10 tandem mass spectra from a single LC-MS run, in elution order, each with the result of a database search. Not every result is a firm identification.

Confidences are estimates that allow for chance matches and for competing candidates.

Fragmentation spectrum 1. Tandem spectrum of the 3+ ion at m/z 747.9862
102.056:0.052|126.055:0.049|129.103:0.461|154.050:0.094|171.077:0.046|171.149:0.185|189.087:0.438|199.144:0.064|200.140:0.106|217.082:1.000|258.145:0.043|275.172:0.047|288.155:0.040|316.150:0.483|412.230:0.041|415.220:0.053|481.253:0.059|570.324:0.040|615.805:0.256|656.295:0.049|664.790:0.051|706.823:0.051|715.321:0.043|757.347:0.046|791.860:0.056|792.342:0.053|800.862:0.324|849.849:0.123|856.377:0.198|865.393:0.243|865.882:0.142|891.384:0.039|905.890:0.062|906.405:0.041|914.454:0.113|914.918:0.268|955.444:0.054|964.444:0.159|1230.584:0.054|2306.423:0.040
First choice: SEVVESTTESQDKENS[Phospho]HQK
Est. probability: 0.80
Lower-ranked matches: SEVVESTTES[Phospho]QDKENSHQK (prob. 0.15)
Protein match: Telomere-associated protein RIF1 (RIF1, Q5UIP0)
Species: Homo sapiens
Fragment ions (first sequence): {"imm(E)": 102.056, "y1-H2O": 129.103, "internal VV-CO": 171.149, "a2": 189.087, "internal VV": 199.144, "b2": 217.082, "y2-NH3": 258.145, "y2": 275.172, "a3": 288.155, "b3": 316.150, "y3": 412.230, "b4": 415.220, "y4-H3PO4": 481.253, "y11-H3PO4^2": 656.295, "y12-H3PO4^2": 706.823, "y13-H3PO4^2": 757.347, "y14-H3PO4^2": 800.862, "y14^2": 849.849, "y15-H3PO4^2": 865.393, "y16-H3PO4^2": 914.918}

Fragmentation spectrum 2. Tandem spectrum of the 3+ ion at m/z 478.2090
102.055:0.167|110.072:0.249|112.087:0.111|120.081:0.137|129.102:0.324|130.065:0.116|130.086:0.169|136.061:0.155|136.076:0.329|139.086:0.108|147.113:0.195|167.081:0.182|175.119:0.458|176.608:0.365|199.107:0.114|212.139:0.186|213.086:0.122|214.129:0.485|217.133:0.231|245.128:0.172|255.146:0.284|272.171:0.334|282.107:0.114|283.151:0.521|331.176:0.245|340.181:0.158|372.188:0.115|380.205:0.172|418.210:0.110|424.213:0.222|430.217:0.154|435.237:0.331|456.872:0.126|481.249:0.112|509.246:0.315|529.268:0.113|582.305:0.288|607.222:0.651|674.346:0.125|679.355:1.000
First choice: RGS[Phospho]PEM[Oxidation]PFYPR
Est. probability: 0.99
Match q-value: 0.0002
Protein match: PR domain zinc finger protein 1 (PRDM1, O75626)
Species: Homo sapiens
Fragment ions: {"imm(E)": 102.055, "imm(R-NH3)": 112.087, "imm(F)": 120.081, "imm(Y)": 136.076, "y1": 175.119, "b2": 214.129, "internal PF-CO": 217.133, "internal PF": 245.128, "y2-NH3": 255.146, "y2": 272.171, "b3-H3PO4": 283.151, "y5^2": 340.181, "b4-H3PO4": 380.205, "y3-NH3": 418.210, "y3": 435.237, "prec-CH4SO^3": 456.872, "b5-H3PO4": 509.246, "y4": 582.305, "b5": 607.222, "y5": 679.355}

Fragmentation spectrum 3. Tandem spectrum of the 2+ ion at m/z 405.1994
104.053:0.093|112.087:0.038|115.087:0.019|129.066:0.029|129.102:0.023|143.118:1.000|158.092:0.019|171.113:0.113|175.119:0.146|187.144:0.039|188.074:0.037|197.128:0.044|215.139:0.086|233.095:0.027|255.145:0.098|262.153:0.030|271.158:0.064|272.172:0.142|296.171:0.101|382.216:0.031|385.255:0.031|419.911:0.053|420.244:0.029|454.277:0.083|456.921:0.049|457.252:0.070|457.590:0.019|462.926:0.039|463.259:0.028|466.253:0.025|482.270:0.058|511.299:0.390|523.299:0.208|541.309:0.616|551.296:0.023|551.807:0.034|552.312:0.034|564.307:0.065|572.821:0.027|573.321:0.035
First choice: GISS[Phospho]LPR
Est. probability: 0.80
Lower-ranked matches: GIS[Phospho]SLPR (prob. 0.15)
Protein match: LIM domain only protein 7 (LMO7, Q8WWI1)
Species: Homo sapiens
Fragment ions (first sequence): {"imm(R-NH3)": 112.087, "a2": 143.118, "y1-NH3": 158.092, "b2": 171.113, "y1": 175.119, "y2-NH3": 255.145, "y5-H3PO4^2": 271.158, "y2": 272.172, "y3": 385.255, "y4-H3PO4": 454.277, "y5-H3PO4": 541.309}

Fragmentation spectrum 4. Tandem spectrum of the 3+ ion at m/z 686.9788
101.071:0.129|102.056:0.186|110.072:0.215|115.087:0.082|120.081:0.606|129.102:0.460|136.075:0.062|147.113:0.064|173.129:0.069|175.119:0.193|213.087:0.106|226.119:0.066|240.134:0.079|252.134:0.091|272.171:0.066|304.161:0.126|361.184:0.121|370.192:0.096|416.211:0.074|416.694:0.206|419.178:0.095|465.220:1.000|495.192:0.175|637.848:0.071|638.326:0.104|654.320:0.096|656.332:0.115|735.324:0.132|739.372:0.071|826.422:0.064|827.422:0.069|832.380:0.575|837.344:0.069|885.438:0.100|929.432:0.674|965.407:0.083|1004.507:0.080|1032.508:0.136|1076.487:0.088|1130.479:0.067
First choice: ERTSS[Phospho]LTQFPPSQSEER
Est. probability: 0.35
Lower-ranked matches: ERTS[Phospho]SLTQFPPSQSEER (prob. 0.35); ERT[Phospho]SSLTQFPPSQSEER (prob. 0.15); another sequence or form (prob. 0.15)
Protein match: Ran-binding protein 3 (RANBP3, Q9H6Z4)
Species: Homo sapiens
Fragment ions (first sequence): {"imm(Q)": 101.071, "a1": 102.056, "imm(F)": 120.081, "y1": 175.119, "y2": 304.161, "y7^2": 416.694, "b7-H2O^2": 419.178, "y8^2": 465.220, "prec-H3PO4^3": 654.320, "b6-H3PO4": 656.332, "y6": 735.324, "y7": 832.380, "b7-H2O": 837.344, "b8-H3PO4": 885.438, "y8": 929.432, "b8-H2O": 965.407, "b9-H3PO4": 1032.508, "b9": 1130.479}

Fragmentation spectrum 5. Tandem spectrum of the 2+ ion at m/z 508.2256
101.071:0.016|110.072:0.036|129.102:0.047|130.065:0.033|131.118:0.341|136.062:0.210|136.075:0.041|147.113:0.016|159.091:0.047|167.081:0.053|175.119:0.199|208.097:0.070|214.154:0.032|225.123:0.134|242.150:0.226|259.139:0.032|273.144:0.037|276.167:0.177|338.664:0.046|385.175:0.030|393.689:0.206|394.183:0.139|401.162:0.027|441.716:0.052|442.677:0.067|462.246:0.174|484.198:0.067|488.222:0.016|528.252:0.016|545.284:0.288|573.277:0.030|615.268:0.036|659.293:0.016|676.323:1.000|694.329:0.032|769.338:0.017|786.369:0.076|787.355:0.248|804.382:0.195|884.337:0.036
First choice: IQMT[Phospho]WTR
Est. probability: 0.99
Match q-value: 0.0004
Protein match: Solute carrier family 12 member 4 (SLC12A4, Q9UP95)
Species: Homo sapiens
Fragment ions: {"imm(Q)": 101.071, "imm(W)": 159.091, "y1": 175.119, "a2": 214.154, "b2-NH3": 225.123, "b2": 242.150, "y2-NH3": 259.139, "y4-H3PO4^2": 273.144, "y2": 276.167, "y5-H3PO4^2": 338.664, "y6-H2O^2": 442.677, "y3": 462.246, "y4-H3PO4": 545.284, "y5-H3PO4": 676.323, "y6-H3PO4": 804.382, "y6-H2O": 884.337}

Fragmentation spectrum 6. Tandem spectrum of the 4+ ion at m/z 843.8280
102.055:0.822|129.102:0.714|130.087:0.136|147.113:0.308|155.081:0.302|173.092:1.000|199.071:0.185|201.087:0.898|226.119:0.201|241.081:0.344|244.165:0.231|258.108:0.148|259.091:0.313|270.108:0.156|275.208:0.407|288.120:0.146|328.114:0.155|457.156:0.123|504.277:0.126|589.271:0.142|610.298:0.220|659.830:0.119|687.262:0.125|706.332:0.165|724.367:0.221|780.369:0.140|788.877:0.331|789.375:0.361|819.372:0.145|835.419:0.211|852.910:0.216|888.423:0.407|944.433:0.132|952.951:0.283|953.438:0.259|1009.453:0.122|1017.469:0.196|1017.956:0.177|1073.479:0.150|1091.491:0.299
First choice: AESSDS[Phospho]GAES[Phospho]EEEEAQEEVKGAEQSDNDKK
Est. probability: 0.70
Lower-ranked matches: AESS[Phospho]DSGAES[Phospho]EEEEAQEEVKGAEQSDNDKK (prob. 0.15); AES[Phospho]SDSGAES[Phospho]EEEEAQEEVKGAEQSDNDKK (prob. 0.05)
Protein match: Acyl-CoA-binding domain-containing protein 5 (ACBD5, Q5T8D3)
Species: Homo sapiens
Fragment ions (first sequence): {"imm(E)": 102.055, "y1-H2O": 129.102, "y1-NH3": 130.087, "y1": 147.113, "a2": 173.092, "b2": 201.087, "internal EE-H2O": 241.081, "internal QE": 258.108, "internal EE": 259.091, "b3-H2O": 270.108, "y2": 275.208, "b3": 288.120, "y4": 504.277, "y11^2": 610.298, "y12^2": 659.830, "b8-H3PO4": 687.262, "y6": 706.332, "y13^2": 724.367, "y14-NH3^2": 780.369, "y14^2": 788.877, "y14^2+i": 789.375, "y15^2": 852.910, "y16^2": 888.423, "y17-NH3^2": 944.433, "y17^2": 952.951, "y18^2": 1017.469, "y10-H2O": 1073.479, "y10": 1091.491}

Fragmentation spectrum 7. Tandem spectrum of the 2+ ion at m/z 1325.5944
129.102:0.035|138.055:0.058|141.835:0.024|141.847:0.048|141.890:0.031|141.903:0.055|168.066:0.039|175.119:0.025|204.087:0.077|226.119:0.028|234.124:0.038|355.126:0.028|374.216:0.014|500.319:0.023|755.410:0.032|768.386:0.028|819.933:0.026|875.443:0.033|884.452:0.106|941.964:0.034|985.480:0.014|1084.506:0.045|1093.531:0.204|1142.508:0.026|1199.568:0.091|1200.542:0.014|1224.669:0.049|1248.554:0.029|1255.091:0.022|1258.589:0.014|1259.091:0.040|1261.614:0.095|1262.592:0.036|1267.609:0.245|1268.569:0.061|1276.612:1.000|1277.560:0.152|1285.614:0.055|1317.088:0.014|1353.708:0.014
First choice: GPPDFS[Phospho]SDEEREPTPVLGSGAAAAGR
Est. probability: 0.80
Lower-ranked matches: GPPDFSS[Phospho]DEEREPTPVLGSGAAAAGR (prob. 0.10)
Protein match: Lamina-associated polypeptide 2, isoform alpha (TMPO, P42166)
Species: Homo sapiens
Fragment ions (first sequence): {"y1": 175.119, "b3-H2O": 234.124, "y4": 374.216, "y16^2": 755.410, "y17^2": 819.933, "y18-H2O^2": 875.443, "y18^2": 884.452, "y19^2": 941.964, "y20^2": 985.480, "y22-H3PO4^2": 1093.531, "y22^2": 1142.508, "y24-H3PO4^2": 1199.568, "y14": 1224.669, "y24^2": 1248.554, "prec-H3PO4^2": 1276.612, "prec-NH3^2": 1317.088, "y15": 1353.708}

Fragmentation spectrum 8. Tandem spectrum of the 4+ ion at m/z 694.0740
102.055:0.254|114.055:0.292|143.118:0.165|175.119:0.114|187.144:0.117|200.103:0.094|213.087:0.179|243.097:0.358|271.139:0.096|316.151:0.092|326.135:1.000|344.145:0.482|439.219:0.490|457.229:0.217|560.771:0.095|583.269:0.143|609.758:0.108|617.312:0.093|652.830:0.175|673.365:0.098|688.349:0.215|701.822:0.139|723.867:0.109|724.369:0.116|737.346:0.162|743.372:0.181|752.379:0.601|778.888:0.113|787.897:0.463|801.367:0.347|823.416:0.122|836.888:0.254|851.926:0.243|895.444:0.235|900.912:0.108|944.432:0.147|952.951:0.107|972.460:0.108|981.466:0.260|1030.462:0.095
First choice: [Acetyl]-AETLSGLGDSGAAGAAALS[Phospho]SASSETGTRR
Est. probability: 0.40
Lower-ranked matches: [Acetyl]-AETLSGLGDSGAAGAAALSS[Phospho]ASSETGTRR (prob. 0.20); [Acetyl]-AETLSGLGDSGAAGAAALSSAS[Phospho]SETGTRR (prob. 0.15); [Acetyl]-AETLSGLGDSGAAGAAALSSASS[Phospho]ETGTRR (prob. 0.10); another sequence or form (prob. 0.15)
Protein match: Scaffold attachment factor B1 (SAFB, Q15424)
Species: Homo sapiens
Fragment ions (first sequence): {"imm(E)": 102.055, "b1": 114.055, "y1": 175.119, "internal GAA": 200.103, "b2": 243.097, "internal AAGA": 271.139, "a3": 316.151, "b3-H2O": 326.135, "b3": 344.145, "b4-H2O": 439.219, "b4": 457.229, "y11-H3PO4^2": 560.771, "b6-H2O": 583.269, "y11^2": 609.758, "y12-H3PO4^2": 617.312, "y13-H3PO4^2": 652.830, "y14-H3PO4^2": 688.349, "y13^2": 701.822, "y15-H3PO4^2": 723.867, "y15-H3PO4^2+i": 724.369, "y14^2": 737.346, "y16-H3PO4^2": 752.379, "y17-H3PO4^2": 787.897, "y16^2": 801.367, "y18-H3PO4^2": 823.416, "y17^2": 836.888, "y19-H3PO4^2": 851.926, "y20-H3PO4^2": 895.444, "y19^2": 900.912, "y20^2": 944.432, "y21-H3PO4^2": 952.951, "y22-H3PO4^2": 981.466, "b11": 1030.462}

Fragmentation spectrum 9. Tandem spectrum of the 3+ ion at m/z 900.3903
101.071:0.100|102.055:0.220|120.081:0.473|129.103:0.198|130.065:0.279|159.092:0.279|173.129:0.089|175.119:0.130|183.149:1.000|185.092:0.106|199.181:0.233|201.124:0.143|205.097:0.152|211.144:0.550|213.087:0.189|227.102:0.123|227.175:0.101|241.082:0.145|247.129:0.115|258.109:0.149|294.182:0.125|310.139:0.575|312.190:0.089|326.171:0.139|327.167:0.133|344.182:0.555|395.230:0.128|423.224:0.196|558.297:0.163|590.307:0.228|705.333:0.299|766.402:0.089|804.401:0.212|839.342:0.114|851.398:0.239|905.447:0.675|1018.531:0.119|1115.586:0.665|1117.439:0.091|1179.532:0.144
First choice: ILDEDS[Phospho]WSDGEQEPITVDQTWR
Est. probability: 0.50
Lower-ranked matches: ILDEDSWS[Phospho]DGEQEPITVDQTWR (prob. 0.40)
Protein match: KAT8 regulatory NSL complex subunit 2 (KANSL2, Q9H9L4)
Species: Homo sapiens
Fragment ions (first sequence): {"imm(Q)": 101.071, "imm(E)": 102.055, "imm(W)": 159.092, "y1": 175.119, "a2": 199.181, "b2": 227.175, "internal PIT-H2O": 294.182, "internal PIT": 312.190, "y9^2": 558.297, "y4": 590.307, "y5": 705.333, "y6": 804.401, "y7": 905.447, "y8": 1018.531, "y9": 1115.586}

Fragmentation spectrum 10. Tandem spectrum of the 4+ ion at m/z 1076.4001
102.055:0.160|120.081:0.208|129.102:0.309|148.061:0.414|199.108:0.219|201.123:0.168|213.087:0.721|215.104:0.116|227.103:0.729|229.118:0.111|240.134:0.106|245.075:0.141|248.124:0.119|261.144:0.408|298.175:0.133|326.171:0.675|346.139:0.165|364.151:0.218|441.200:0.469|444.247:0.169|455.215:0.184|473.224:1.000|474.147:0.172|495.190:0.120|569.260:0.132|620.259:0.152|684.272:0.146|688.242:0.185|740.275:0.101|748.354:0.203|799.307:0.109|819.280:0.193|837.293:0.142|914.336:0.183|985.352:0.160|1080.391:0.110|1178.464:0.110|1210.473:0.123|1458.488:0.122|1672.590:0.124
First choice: FSEMMNNMGGDEDVDLPEVDGADDDSQDS[Phospho]DDEKM[Oxidation]PDLE
Est. probability: 0.60
Lower-ranked matches: FSEMMNNMGGDEDVDLPEVDGADDDS[Phospho]QDSDDEKM[Oxidation]PDLE (prob. 0.30)
Protein match: Prostaglandin E synthase 3 (PTGES3, Q15185)
Species: Homo sapiens
Fragment ions (first sequence): {"imm(E)": 102.055, "imm(F)": 120.081, "y1": 148.061, "internal PE-CO": 199.108, "internal DL-CO": 201.123, "internal PD": 213.087, "internal DV": 215.104, "internal PE": 227.103, "internal DL": 229.118, "internal DE": 245.075, "y2": 261.144, "internal DLP": 326.171, "b3-H2O": 346.139, "b3": 364.151, "internal PEVD": 441.200, "y4-H2O": 455.215, "y4": 473.224, "b4": 495.190, "internal PEVDGA": 569.260, "y5": 620.259, "b6": 740.275, "y6": 748.354, "b7-NH3": 837.293, "b8": 985.352, "y22-H3PO4^2": 1210.473, "b13": 1458.488, "b15": 1672.590}

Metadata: The analysed material came from Homo sapiens. The sample: health: multiple myeloma; strain: AMO-1; extract: phosphopeptide enrichment (Fe3+-IMAC). The peptides come from proteins digested with trypsin. For these measurements the instrument was Q Exactive Plus and fragmentation was done by HCD.